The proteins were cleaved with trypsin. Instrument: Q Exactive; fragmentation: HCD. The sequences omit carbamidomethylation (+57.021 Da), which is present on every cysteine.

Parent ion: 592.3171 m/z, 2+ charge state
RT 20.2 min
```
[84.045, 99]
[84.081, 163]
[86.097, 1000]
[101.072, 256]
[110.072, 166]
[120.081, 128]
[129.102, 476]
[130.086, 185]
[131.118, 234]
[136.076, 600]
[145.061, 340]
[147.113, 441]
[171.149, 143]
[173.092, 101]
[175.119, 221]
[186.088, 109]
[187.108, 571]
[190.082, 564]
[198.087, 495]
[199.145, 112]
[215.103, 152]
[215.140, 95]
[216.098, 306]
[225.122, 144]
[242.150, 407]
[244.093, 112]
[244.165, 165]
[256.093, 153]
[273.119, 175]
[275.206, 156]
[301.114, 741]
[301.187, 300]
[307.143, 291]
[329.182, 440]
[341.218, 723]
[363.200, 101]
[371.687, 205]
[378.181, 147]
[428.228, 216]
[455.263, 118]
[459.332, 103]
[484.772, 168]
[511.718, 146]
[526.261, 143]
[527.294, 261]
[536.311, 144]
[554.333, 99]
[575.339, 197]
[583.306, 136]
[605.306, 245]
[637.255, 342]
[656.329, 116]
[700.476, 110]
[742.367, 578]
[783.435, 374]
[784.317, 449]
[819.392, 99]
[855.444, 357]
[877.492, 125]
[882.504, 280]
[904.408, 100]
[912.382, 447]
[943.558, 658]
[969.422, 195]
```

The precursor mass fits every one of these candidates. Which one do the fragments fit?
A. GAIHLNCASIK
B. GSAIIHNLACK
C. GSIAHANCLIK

Option B, GSAIIHNLACK. The b and y ion matches total 2 for A, 13 for B and 5 for C.

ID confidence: 99%
Assigned peaks: 86.10 immonium L/I, 742.37 y6, 198.09 b3-H2O, 129.10 y1-H2O, 147.11 y1, 329.18 b4, 855.44 y7, 145.06 b2, 216.10 b3, 301.19 a4, 307.14 y2, 605.31 y5, 428.23 y7^2, 371.69 y6^2, 130.09 y1-NH3, 484.77 y8^2, 110.07 immonium H, 84.08 immonium K-NH3, 378.18 y3, 583.31 p-H2O^2, 877.49 b9